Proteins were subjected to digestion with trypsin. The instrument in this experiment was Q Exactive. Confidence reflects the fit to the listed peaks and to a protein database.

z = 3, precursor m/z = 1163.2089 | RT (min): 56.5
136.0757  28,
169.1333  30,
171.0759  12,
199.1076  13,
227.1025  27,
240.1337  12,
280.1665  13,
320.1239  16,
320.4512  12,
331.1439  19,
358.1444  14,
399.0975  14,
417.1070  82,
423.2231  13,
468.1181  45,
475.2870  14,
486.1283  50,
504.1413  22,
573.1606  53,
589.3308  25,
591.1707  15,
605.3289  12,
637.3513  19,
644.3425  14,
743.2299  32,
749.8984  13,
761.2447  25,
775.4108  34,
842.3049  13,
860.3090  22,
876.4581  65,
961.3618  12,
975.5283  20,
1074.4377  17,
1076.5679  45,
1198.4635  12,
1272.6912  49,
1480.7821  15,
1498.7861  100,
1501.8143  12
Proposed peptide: C[Pyro-carbamidomethyl]GDTSSSTVTLGC[Carbamidomethyl]LVSSYMPEPVTVTWNSGALK
Est. probability: 0.35
Could also be: n/a
Assignments: 475.29 y5; 589.33 y6 +N; 775.41 y7 +W; 876.46 y8 +T; 975.53 y9 +V; 1076.57 y10 +T; 1272.69 y12 +PV; 1498.79 y14 +PE; 749.90 y14 2+; 417.11 b4; 504.14 b5 +S; 591.17 b6 +S; 1480.78 y14-H2O; 399.10 b4-H2O; 486.13 b5-H2O; 573.16 b6-H2O; 761.24 b8-H2O; 860.31 b9-H2O; 961.36 b10-H2O; 1074.44 b11-H2O; 199.11 internal-PE-CO; 227.10 internal-PE; 331.14 internal-LGC[Carbamidomethyl]; 358.14 internal-MPE; 423.22 internal-PEPV; 136.08 imm Y